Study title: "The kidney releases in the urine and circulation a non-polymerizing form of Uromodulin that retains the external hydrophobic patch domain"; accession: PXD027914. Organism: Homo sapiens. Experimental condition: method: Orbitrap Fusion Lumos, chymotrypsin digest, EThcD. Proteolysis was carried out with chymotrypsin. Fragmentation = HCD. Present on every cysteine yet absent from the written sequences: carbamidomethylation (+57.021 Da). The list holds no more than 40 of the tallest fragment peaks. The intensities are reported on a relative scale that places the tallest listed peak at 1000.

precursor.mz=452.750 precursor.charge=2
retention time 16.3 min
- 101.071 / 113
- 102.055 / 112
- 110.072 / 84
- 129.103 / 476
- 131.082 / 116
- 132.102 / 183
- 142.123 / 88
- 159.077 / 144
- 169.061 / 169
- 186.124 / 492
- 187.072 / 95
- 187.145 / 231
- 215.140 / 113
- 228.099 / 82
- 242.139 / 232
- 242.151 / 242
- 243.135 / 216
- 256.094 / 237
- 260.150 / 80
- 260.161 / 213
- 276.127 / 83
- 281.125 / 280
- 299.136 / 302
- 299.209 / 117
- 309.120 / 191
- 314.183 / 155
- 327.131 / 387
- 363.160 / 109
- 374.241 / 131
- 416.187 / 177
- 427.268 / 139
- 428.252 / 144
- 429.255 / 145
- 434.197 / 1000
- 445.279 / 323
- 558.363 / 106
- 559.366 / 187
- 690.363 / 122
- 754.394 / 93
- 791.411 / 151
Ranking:
1) ITGCVKNL (moderate)
Observed mass: 903.485 Da
Fragment annotation: 132.10 y1 | 187.15 a2 | 215.14 b2 | 374.24 y3 | 690.36 y6 | 791.41 y7